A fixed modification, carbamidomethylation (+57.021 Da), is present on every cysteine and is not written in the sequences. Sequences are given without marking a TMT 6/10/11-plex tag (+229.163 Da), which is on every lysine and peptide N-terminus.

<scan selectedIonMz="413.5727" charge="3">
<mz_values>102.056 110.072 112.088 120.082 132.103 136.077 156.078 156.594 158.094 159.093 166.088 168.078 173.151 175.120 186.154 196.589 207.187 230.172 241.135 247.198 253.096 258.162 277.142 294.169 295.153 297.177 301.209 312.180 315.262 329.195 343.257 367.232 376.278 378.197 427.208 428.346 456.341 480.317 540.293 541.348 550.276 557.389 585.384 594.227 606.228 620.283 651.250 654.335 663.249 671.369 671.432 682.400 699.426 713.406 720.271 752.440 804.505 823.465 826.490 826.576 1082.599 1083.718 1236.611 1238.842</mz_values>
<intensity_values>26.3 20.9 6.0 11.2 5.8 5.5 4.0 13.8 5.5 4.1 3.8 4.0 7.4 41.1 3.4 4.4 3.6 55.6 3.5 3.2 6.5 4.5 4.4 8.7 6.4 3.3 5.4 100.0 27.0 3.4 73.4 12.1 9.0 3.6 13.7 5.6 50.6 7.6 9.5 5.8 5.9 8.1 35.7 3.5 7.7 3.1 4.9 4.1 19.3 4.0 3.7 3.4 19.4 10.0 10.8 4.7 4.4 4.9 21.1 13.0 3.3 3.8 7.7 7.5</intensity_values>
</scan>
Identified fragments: 175.120 y1; 312.180 y2; 156.594 y2++; 427.208 y3; 540.293 y4; 654.335 y5; 343.257 b1; 456.341 b2; 585.384 b3; 699.426 b4; 158.094 y1-NH3; 294.169 y2-H2O; 295.153 y2-NH3; 682.400 b4-NH3; 315.262 a1; 428.346 a2; 557.389 a3; 671.432 a4; 253.096 int DH; 102.056 E immonium; 110.072 H immonium; 112.088 R-NH3 immonium; 230.172 tag ion
Top hit: ILENLDHR, probability 0.99
Modifications: only the fixed ones
Molecular formula: C51[13C]4H92N15[15N]O16
Calculated mass: 1237.6982 Da
Error: -1.5 ppm
Explained intensity: 67%
Bond coverage: 7 of 7
Protein's organism: Cupriavidus necator
Precursor neutral mass: 1237.696 Da
Residues whose order the peaks leave open: none

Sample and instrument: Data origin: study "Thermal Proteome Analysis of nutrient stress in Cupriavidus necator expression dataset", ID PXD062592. Sample organism: Cupriavidus necator H16. Recorded for this sample: strain: H16; material: cells. Proteins were cut into peptides with trypsin. For these measurements the instrument was Q Exactive. Fragment peaks have been charge-reduced to 1+ wherever their charge could be determined.